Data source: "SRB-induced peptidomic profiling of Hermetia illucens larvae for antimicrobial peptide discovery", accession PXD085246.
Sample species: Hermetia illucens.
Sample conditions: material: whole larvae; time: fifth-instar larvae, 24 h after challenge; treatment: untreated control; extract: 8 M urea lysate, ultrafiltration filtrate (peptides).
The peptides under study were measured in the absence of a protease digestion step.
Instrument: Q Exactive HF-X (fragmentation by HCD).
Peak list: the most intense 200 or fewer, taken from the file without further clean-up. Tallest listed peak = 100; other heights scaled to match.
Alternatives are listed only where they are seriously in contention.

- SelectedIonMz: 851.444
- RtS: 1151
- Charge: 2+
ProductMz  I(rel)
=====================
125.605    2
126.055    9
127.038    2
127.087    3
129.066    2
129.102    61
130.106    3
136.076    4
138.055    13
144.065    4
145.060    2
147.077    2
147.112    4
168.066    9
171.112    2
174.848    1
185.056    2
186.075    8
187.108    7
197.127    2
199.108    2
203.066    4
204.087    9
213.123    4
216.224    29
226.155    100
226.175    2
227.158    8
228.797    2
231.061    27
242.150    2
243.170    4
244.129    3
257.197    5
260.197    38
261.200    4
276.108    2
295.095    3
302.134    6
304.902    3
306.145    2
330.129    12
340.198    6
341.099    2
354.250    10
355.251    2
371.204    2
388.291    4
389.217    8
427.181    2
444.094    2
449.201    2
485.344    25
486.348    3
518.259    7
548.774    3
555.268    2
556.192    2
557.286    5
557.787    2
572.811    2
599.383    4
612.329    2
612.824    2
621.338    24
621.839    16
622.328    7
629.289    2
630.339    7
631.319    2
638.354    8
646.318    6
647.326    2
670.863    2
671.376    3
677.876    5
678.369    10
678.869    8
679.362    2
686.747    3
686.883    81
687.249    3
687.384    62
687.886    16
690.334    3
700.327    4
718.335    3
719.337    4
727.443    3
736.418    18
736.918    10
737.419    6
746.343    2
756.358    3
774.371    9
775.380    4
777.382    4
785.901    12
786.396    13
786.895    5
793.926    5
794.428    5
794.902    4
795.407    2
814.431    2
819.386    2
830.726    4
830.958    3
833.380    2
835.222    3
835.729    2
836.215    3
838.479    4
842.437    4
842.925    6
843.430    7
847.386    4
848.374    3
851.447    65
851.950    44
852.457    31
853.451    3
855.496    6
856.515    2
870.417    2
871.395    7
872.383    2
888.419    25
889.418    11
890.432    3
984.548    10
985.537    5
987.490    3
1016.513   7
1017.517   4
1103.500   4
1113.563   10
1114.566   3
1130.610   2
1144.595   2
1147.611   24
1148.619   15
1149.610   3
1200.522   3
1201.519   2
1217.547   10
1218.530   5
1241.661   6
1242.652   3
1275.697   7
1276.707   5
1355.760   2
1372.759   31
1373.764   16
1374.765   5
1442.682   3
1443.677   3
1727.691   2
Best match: DDVPKYEQQNPKKL
Posterior probability: 0.99
Other contenders: nothing close
Modifications: none
Chemical formula: C75H120N20O25
Monoisotopic mass: 1700.8733 Da
Explained intensity: 66%
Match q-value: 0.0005
From protein: Uncharacterized protein (HERILL_LOCUS10954, A0A7R8UWC1)
Position in protein: 134-147
Neutral mass: 1700.873 Da
Peak assignments: 136.076: imm. Y, 197.127: int VP, 203.066: a2, 226.155: int PK, 227.158: int PK+i, 231.061: b2, 243.170: y2-NH3, 257.197: int KK, 260.197: y2, 261.200: y2+i, 302.134: a3, 330.129: b3, 340.198: int NPK, 354.250: int PKK, 355.251: int PKK+i, 388.291: y3, 389.217: int PKY, 427.181: b4, 485.344: y4, 486.348: y4+i, 518.259: int PKYE, 555.268: b5, 599.383: y5, 638.354: y10²⁺, 646.318: int PKYEQ, 647.326: int PKYEQ+i, 677.876: y11-H2O²⁺, 678.369: y11-NH3²⁺, 678.869: y11-NH3²⁺+i, 686.883: y11²⁺, 687.384: y11²⁺+i, 687.886: y11²⁺+2i, 700.327: b6-H2O, 718.335: b6, 727.443: y6, 736.418: y12²⁺, 736.918: y12²⁺+i, 737.419: y12²⁺+2i, 777.382: b13-NH3²⁺, 785.901: b13²⁺, 786.396: b13²⁺+i, 786.895: b13²⁺+2i, 793.926: y13²⁺, 794.428: y13²⁺+i, 819.386: a7, 838.479: y7-NH3, 842.437: parent-H2O²⁺, 842.925: parent-NH3²⁺, 843.430: parent-NH3²⁺+i, 847.386: b7, 851.447: parent²⁺, 851.950: parent²⁺+i, 852.457: parent²⁺+2i, 855.496: y7, 984.548: y8, 1103.500: b9, 1147.611: y9, 1148.619: y9+i, 1200.522: b10-NH3, 1201.519: b10-NH3+i, 1217.547: b10, 1275.697: y10, 1276.707: y10+i, 1372.759: y11, 1373.764: y11+i, 1374.765: y11+2i, 1442.682: b12, 1443.677: b12+i